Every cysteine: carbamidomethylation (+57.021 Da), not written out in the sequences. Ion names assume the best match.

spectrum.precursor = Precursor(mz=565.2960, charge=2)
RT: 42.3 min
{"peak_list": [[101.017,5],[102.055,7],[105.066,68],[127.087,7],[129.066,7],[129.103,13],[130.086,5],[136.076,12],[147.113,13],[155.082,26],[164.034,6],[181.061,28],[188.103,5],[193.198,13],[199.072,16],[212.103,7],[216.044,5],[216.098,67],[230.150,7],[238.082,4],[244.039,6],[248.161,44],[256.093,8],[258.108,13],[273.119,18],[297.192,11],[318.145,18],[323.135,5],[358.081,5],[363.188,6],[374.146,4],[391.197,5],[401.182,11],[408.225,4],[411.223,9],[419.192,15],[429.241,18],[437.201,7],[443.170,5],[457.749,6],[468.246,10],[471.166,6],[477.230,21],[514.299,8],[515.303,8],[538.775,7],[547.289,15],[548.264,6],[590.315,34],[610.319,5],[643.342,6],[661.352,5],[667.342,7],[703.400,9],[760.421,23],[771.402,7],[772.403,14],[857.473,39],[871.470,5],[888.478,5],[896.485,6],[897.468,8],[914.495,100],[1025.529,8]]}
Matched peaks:
- GP-CO internal, 127.087
- y1-H2O, 129.103
- y1-NH3, 130.086
- y1, 147.113
- GP internal, 155.082
- a2, 188.103
- b2-NH3, 199.072
- GPG internal, 212.103
- b2, 216.098
- y2-H2O, 230.150
- y2, 248.161
- b3-NH3, 256.093
- b3, 273.119
- y3, 363.188
- y8++, 429.241
- y9++, 457.749
- y4, 477.230
- y5, 590.315
- PGLLND internal, 610.319
- y6, 703.400
- y7, 760.421
- y8, 857.473
- y9-H2O, 896.485
- y9-NH3, 897.468
- y9, 914.495
- y10-NH3, 1025.529
Ranked matches:
* SQGPGLLNDTK | 0.99
Modifications: none; Elemental formula: C47H80N14O18; Monoisotopic mass: 1128.5775 Da; Explained intensity: 58%; Bonds covered: 9 of 10; From protein: Polymeric immunoglobulin receptor (PIGR, P01833); Location: 128-138; Taxon: Homo sapiens; Precursor neutral mass: 1128.577 Da

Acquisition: Derived from Homo sapiens. The sample: material: saliva; clinical group: healthy; fraction: 2. Fragmentation was carried out by HCD.